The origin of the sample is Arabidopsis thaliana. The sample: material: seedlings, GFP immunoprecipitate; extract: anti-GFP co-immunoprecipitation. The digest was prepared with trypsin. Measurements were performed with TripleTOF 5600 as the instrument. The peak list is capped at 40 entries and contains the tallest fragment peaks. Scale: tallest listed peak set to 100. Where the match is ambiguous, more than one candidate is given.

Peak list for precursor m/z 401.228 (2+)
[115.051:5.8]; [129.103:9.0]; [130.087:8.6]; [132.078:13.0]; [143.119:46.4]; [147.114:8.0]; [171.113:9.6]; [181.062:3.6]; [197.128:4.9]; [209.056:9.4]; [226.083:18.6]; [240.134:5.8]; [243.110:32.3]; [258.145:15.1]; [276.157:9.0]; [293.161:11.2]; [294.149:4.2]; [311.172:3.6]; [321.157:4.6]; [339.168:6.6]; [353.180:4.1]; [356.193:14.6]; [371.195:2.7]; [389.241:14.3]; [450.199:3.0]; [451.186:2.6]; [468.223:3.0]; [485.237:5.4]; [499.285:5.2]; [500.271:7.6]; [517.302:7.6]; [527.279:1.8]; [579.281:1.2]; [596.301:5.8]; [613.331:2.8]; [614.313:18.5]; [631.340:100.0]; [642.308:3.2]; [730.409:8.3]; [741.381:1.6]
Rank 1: AVNQLEK (99%)
Molecular formula: C34H60N10O12; Bonds covered: 6 of 6; Measured neutral mass: 800.441 Da; Order not fixed by the main ion series: none
Explained peaks: 129.103 = y1-H2O, 130.087 = y1-NH3, 143.119 = a2, 147.114 = y1, 171.113 = b2, 243.110 = internal NQ, 258.145 = y2-H2O, 276.157 = y2, 353.180 = internal QLE-H2O, 356.193 = internal NQL, 371.195 = internal QLE, 389.241 = y3, 485.237 = internal NQLE, 499.285 = y4-H2O, 500.271 = y4-NH3, 517.302 = y4, 613.331 = y5-H2O, 614.313 = y5-NH3, 631.340 = y5, 730.409 = y6